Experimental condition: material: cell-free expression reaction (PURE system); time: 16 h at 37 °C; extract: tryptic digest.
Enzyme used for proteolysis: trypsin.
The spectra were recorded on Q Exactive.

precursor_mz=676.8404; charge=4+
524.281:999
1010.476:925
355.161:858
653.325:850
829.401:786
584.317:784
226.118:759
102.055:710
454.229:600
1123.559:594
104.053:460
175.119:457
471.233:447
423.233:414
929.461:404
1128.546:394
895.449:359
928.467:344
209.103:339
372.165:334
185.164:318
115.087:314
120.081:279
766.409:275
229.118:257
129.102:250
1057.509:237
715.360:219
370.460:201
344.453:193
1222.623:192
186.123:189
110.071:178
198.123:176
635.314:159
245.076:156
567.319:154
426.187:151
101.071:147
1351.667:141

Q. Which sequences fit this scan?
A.
1. AHYVLMNVEAPQEVIDELETTFR [confident]

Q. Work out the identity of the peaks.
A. {"101.071": "Imm-Q", "102.055": "Imm-E", "104.053": "Imm-M", "110.071": "Imm-H", "120.081": "Imm-F", "175.119": "y1+", "198.123": "PQ-CO internal", "209.103": "b2+", "226.118": "PQ internal", "229.118": "VE internal", "245.076": "DE internal", "355.161": "PQE internal", "372.165": "b3+", "423.233": "y3+", "454.229": "PQEV internal", "471.233": "b4+", "524.281": "y4+", "584.317": "b5+", "635.314": "y5-H2O+", "653.325": "y5+", "715.360": "b6+", "766.409": "y6+", "829.401": "b7+", "895.449": "y7+", "928.467": "b8+", "929.461": "y16-H2O++", "1010.476": "y8+", "1057.509": "b9+", "1123.559": "y9+", "1128.546": "b10+", "1222.623": "y10+", "1351.667": "y11+"}